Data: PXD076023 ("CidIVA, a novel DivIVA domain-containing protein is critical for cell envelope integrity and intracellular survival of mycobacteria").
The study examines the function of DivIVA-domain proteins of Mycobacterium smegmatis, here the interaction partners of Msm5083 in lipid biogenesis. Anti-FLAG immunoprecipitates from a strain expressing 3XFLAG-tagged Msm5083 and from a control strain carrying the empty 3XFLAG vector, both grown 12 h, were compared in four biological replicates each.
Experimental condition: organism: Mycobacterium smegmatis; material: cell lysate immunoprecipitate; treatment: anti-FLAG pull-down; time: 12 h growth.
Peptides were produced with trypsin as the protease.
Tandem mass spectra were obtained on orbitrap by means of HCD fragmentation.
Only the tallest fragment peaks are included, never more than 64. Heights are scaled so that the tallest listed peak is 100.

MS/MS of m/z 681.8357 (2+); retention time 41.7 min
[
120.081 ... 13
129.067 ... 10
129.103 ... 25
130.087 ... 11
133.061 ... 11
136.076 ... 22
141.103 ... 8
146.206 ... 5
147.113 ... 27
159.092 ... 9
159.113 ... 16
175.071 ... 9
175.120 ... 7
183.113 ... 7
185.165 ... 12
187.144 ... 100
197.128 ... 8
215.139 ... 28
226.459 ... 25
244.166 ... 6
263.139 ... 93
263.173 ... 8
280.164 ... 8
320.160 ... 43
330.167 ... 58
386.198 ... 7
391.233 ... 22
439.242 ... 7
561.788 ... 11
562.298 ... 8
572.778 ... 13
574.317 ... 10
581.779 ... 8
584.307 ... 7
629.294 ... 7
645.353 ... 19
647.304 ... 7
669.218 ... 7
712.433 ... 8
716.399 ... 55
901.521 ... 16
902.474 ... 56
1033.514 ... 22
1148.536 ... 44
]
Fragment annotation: y1-H2O = 129.103, y1-NH3 = 130.087, y1 = 147.113, imm. W = 159.092, a2 = 187.144, b2-H2O = 197.128, b2 = 215.139, b3 = 330.167, y5 = 574.317, y6 = 645.353, y7 = 716.399, y8 = 902.474, y9 = 1033.514, y10 = 1148.536
Best hit: TLDMWAANLEAK, 0.90
Modified residues: none | Precursor error: -5.9 ppm | Bond coverage: 7 of 11 | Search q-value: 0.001 | Neutral mass: 1361.657 Da | Order taken from the database: T1-L2, N8-A11